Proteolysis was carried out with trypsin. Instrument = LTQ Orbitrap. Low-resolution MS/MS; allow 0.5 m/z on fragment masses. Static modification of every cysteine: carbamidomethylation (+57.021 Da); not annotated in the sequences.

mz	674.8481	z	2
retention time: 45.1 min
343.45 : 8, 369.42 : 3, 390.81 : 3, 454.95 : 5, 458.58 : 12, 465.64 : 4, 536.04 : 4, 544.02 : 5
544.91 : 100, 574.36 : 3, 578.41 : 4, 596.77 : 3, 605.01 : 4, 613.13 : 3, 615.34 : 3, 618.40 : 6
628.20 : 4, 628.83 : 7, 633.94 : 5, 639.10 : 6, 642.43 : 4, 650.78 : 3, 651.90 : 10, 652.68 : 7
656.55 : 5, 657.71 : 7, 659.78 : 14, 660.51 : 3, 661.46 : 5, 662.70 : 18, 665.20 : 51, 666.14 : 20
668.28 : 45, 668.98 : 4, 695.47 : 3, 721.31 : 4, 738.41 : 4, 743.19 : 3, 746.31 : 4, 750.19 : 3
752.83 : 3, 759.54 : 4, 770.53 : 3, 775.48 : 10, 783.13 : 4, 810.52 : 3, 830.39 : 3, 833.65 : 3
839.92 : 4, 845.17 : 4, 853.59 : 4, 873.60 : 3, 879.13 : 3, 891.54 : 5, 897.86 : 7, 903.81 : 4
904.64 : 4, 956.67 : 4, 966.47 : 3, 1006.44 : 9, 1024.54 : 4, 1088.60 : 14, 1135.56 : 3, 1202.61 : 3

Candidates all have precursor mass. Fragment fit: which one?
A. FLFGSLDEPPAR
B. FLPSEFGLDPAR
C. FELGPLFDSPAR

Select B (FLPSEFGLDPAR). Matched fragment ions of the b and y series: 6 for A, 11 for B and 5 for C.

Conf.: 0.99
Annotated peaks: 343.45 [y3], 458.58 [y4], 775.48 [y7], 1088.60 [y10], 544.91 [y10++], 574.36 [b5], 721.31 [b6], 891.54 [b8], 1006.44 [b9], 873.60 [b8-H2O]